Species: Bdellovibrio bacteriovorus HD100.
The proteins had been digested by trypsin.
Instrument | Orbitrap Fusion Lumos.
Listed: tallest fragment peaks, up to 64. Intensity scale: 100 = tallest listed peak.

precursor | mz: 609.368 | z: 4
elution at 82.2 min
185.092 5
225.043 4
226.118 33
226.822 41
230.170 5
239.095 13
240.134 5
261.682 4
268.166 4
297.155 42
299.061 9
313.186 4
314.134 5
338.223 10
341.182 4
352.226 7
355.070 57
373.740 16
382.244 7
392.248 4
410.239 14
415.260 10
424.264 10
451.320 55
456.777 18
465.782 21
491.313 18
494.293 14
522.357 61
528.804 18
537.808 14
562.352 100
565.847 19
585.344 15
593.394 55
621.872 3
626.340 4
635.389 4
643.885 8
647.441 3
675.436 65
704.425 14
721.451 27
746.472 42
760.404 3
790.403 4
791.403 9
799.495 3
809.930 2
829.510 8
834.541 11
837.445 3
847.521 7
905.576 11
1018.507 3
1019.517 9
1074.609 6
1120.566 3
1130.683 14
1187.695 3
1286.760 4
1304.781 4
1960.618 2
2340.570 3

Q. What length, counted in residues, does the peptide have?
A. Peptide length = 19 residues.

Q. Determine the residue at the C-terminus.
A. Lysine [K].

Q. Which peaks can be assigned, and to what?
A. y1 +K(+304.21) (451.320), y2 +A (522.357), y2(2+) (261.682), y3 +A (593.394), y4 +Q (721.451), y5 +L (834.541), y6 +A (905.576), y8 +PQ (1130.683), y8(2+) (565.847), b1 +(+304.21)-S (392.248), b2 +V (491.313), b3 +A (562.352), b4 +I (675.436), b5 +A (746.472), b6 +T (847.521), b11 (1304.781), y4-NH3 (704.425), b6-H2O (829.510), b9-H2O (1074.609), b10-H2O (1187.695), b11-H2O (1286.760), a4 (647.441), internal PQ (226.118), internal PQA (297.155), internal QAL (313.186), internal PQAL (410.239)

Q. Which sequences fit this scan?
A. (+304.21)-SVAIATTGSLVPQALQAAK(+304.21)
Posterior probability: 0.99

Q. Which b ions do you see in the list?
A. b1, b2, b3, b4, b5, b6 and b11.

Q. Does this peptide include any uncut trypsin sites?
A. No, none.